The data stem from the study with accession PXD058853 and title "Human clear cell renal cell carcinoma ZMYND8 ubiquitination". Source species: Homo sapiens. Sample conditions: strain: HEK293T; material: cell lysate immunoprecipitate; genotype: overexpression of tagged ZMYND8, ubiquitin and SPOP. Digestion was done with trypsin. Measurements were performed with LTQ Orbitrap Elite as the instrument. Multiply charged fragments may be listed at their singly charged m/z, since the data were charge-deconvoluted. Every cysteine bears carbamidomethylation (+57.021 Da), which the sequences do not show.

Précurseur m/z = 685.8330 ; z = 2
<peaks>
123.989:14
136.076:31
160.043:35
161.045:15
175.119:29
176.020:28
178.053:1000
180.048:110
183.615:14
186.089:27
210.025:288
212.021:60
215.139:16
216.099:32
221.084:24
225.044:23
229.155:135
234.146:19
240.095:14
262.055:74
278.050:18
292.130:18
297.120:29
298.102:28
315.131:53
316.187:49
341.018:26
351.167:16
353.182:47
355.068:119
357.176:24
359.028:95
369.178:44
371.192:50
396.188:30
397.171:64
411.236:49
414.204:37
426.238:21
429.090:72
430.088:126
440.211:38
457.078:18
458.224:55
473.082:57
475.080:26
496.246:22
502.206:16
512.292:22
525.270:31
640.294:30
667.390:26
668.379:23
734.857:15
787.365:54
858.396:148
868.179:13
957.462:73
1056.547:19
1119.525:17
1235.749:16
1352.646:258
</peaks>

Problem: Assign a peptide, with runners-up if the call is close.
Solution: QGEVVAFDYQSK (99%)

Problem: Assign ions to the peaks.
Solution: {"y7+": 858.396, "y8+": 957.462, "b4-NH3+": 397.171, "y6+": 787.365, "b3+": 315.131, "b4+": 414.204, "imm. Y": 136.076, "y4+": 525.270, "b4-H2O+": 396.188, "y5+": 640.294, "b3-H2O+": 297.120, "b3-NH3+": 298.102, "b2+": 186.089, "b5-NH3+": 496.246, "y2+": 234.146, "y9+": 1056.547, "b10-H2O+": 1119.525}

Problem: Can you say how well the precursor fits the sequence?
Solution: The m/z calculates to 685.8330, so the error is 0.0 ppm.